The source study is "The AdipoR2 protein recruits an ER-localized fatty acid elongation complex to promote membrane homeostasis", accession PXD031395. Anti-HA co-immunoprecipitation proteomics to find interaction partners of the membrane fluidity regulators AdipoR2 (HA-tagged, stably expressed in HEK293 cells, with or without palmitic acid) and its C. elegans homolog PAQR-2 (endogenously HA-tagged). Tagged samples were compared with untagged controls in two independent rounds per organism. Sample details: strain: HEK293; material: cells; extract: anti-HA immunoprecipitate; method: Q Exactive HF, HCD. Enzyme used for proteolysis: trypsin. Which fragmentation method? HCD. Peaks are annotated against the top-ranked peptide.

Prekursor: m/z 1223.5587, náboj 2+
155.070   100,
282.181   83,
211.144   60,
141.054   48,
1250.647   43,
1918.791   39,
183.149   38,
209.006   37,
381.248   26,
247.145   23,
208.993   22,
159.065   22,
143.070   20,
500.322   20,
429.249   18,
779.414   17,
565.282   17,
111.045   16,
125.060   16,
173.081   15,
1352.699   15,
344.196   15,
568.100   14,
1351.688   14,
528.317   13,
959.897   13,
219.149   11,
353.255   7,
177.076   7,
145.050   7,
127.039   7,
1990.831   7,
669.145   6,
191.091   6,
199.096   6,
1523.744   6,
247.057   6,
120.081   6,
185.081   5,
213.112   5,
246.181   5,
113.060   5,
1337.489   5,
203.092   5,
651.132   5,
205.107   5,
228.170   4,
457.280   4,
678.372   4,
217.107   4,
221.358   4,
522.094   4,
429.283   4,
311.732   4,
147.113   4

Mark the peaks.
imm F = 120.081 | y1 = 147.113 | a2 = 219.149 | y2-H2O = 228.170 | y2 = 246.181 | b2 = 247.145 | int(PLA) = 282.181 | b3 = 344.196 | int(FPLA) = 429.249 | a4 = 429.283 | b4 = 457.280 | a5 = 500.322 | b5 = 528.317 | y5 = 565.282 | int(PC[+45.9877]C[+45.9877]GD) = 568.100 | int(PC[+45.9877]C[+45.9877]GDT) = 669.145 | y6 = 678.372 | y7 = 779.414 | y18 2+ = 959.897 | y12 = 1250.647 | y13 = 1351.688 | y13 iso1 = 1352.699 | y15 = 1523.744 | y18 = 1918.791

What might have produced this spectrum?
{"VFPLAPC[+45.9877]C[+45.9877]GDTPSSTVTLGC[+45.9877]LVK": "almost certain"}

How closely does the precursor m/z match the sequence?
Compared with the calculated m/z (1223.5545), the error amounts to +3.4 ppm.

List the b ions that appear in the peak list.
b2, b3, b4 and b5.

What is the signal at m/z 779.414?
Ion: y7. m/z: 779.414. Corresponds to the last 7 residues (TLGCLVK), charge 1+.

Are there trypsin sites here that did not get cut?
No missed sites.